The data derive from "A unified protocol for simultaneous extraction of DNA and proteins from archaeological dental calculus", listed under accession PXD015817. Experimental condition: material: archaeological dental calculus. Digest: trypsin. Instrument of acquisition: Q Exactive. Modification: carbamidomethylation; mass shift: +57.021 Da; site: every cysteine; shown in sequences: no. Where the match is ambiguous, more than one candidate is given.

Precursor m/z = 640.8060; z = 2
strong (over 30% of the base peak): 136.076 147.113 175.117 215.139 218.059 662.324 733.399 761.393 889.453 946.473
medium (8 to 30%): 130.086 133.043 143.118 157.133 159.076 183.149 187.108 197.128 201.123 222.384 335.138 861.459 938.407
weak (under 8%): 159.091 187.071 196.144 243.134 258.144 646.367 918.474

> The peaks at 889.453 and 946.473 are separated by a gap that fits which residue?
A difference of 57.020 is observed; it matches glycine (G), residue mass 57.021.

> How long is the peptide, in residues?
Length: 11 residues.

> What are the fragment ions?
- 133.043: Imm-C(cam)
- 136.076: Imm-Y
- 187.108: a2
- 218.059: int. GC
- 335.138: y3
- 662.324: b5
- 733.399: a6
- 761.393: b6
- 861.459: a7
- 889.453: b7
- 918.474: a8
- 946.473: b8

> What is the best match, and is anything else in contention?
DVRQYVQGCGV (90%)

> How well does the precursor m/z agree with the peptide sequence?
m/z calculated: 640.8062. Resulting error: -0.4 ppm.

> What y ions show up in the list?
y3.

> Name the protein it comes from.
Lysozyme C (LYZ, P61626), residues 138 to 148.